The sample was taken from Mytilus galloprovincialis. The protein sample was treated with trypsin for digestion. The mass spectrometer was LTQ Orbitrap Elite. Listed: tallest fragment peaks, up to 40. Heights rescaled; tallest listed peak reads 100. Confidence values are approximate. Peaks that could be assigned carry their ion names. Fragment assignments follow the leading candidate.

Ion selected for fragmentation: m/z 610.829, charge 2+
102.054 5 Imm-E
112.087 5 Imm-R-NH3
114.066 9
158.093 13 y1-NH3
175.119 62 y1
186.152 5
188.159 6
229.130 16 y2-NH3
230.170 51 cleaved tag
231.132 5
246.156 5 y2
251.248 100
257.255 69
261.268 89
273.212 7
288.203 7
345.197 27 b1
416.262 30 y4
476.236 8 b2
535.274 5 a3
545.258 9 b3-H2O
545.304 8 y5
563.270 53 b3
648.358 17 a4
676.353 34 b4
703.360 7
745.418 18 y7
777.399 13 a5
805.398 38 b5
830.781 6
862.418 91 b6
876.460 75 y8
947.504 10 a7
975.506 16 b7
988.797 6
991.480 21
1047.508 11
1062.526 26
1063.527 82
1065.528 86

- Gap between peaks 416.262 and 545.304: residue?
  Subtraction gives 129.042, which matches the residue mass of glutamate (E) (129.043).

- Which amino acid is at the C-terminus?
  Arginine, symbol R.

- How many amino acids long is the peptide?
  9 amino acid residues.

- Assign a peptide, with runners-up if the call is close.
  [TMT6plex]-DMSIEGLAR (99%)

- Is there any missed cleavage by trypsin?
  No missed cleavages.